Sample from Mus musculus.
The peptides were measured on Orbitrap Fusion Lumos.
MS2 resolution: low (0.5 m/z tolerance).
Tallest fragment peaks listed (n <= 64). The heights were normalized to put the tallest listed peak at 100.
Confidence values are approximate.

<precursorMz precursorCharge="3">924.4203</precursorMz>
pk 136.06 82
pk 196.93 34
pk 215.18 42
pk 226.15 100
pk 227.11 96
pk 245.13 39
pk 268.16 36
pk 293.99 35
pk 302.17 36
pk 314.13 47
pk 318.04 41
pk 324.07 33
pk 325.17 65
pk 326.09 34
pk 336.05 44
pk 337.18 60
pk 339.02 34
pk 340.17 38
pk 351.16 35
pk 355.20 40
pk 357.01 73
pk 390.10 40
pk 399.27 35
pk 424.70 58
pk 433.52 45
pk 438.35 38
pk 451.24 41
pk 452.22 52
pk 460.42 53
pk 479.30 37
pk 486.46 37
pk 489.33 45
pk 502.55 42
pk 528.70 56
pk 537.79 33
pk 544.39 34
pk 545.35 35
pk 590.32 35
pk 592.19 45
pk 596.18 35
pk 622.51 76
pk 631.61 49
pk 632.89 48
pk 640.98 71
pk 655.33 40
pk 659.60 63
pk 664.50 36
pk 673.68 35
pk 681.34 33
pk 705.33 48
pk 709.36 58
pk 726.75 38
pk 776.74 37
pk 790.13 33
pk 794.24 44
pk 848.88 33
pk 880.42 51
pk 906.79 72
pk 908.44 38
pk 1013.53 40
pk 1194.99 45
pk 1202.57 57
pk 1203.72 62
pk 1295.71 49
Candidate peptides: no confident match